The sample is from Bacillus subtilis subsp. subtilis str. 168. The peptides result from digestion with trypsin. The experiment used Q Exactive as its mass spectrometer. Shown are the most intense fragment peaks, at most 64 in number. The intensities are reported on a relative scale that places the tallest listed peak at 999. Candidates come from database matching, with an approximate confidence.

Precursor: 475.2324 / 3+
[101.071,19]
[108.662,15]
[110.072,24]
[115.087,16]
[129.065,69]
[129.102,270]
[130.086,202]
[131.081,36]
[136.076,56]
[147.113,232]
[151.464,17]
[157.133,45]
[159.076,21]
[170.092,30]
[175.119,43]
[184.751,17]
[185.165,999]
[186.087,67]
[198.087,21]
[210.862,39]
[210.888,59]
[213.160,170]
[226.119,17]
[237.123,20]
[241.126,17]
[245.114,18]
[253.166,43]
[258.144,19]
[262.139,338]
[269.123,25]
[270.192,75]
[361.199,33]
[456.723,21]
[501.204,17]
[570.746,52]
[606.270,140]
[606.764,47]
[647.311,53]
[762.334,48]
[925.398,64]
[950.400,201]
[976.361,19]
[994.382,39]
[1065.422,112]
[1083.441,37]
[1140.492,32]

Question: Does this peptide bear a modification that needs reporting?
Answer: No.

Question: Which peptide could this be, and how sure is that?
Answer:
- VIAGGTYDRNDDK (99%)

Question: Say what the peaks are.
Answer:
147.113	y1 +K
262.139	y2 +D
647.311	y5 +RND
762.334	y6 +D
925.398	y7 +Y
1140.492	y10 +GGT
570.746	y10++
606.270	y11++ +A
213.160	b2 +VI
129.102	y1-H2O
130.086	y1-NH3
245.114	y2-NH3
185.165	a2
101.071	internal AG-CO
129.065	internal AG
131.081	internal GT-CO
159.076	internal GT
186.087	internal AGG
501.204	internal DRND
136.076	immonium Y

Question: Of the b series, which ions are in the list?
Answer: b2.

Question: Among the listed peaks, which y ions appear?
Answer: y1, y2, y5, y6, y7, y10 and y11.

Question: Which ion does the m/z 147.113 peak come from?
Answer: m/z 147.113 is labelled y1, which refers to the last residue (K), charge 1+.

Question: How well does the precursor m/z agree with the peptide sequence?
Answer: The error is +1.0 ppm, given a calculated m/z of 475.2319.